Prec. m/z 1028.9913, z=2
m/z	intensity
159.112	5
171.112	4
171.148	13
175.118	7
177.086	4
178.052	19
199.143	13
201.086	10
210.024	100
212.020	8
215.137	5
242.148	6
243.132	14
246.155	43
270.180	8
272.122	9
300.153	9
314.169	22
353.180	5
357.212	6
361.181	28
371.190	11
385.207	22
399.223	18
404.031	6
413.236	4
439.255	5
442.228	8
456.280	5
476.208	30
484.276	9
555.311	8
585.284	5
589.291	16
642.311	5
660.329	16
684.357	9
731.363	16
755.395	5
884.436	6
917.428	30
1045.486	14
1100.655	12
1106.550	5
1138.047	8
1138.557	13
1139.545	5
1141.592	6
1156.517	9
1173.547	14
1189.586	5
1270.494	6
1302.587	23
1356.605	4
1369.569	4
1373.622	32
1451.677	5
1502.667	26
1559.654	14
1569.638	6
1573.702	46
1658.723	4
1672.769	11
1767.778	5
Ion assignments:
ion	m/z
y1	175.12
y2	246.16
y3	361.18
y4	476.21
y5	589.29
y6	660.33
y7	731.36
y9	917.43
y10	1045.49
y11	1173.55
y12	1302.59
y13	1373.62
y14	1502.67
y15	1573.70
y16	1672.77
b2	243.13
b3	314.17
b4	385.21
b5	484.28
b6	555.31
b7	684.36
b8	755.40
b9	884.44
y11-17	1156.52
y13-17	1356.61
a2	215.14
a4	357.21
a5	456.28
int(AV)	171.11
int(EA)	201.09
int(AAV)	242.15
int(EAA)	272.12
int(VAE)	300.15
int(EAAV)	371.19
Match: LEAAVAEAEQQGEAALN(deam)DAR - 0.99
PTMs: deamidation on N17 | Chemical formula: C84H137N25O35 | Share of listed intensity explained: 62% | Bond coverage: 17 of 19 | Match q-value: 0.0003 | Neutral mass: 2055.968 Da

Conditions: The study's record names Homo sapiens and Mus musculus. The sample was digested using trypsin. MS instrument: Q Exactive.